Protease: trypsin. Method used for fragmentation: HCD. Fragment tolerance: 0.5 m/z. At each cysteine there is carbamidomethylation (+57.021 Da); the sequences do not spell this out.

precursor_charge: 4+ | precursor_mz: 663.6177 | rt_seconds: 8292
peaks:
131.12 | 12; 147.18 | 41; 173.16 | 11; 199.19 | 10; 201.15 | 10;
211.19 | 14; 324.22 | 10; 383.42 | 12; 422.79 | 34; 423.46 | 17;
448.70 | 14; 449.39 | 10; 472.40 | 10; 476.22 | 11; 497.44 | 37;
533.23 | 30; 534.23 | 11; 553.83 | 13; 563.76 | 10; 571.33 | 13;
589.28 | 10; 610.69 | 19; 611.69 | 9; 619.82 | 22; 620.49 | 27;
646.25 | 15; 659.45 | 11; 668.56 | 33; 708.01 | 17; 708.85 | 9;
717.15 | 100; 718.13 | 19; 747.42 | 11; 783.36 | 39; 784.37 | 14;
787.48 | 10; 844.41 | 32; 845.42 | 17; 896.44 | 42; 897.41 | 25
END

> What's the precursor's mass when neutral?
The value is 2650.442 Da, the product of (m/z − 1.00728) and 4.

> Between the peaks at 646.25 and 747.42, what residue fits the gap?
It works out to 101.17, which fits threonine (T) (residue mass 101.05).

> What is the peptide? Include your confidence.
RNPNATELPLLPPPPSLPTIGAETR [0.99]

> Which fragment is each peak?
476.22 -> y4; 533.23 -> y5; 646.25 -> y6; 747.42 -> y7; 844.41 -> y8; 422.79 -> y8++; 571.33 -> y11++; 619.82 -> y12++; 668.56 -> y13++; 717.15 -> y14++; 783.36 -> b7; 896.44 -> b8; 448.70 -> b8++; 497.44 -> b9++; 553.83 -> b10++; 534.23 -> y5 isotope; 784.37 -> b7 isotope; 845.42 -> y8 isotope; 897.41 -> b8 isotope

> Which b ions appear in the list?
b7, b8, b9 and b10.

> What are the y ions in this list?
y4, y5, y6, y7, y8, y11, y12, y13 and y14.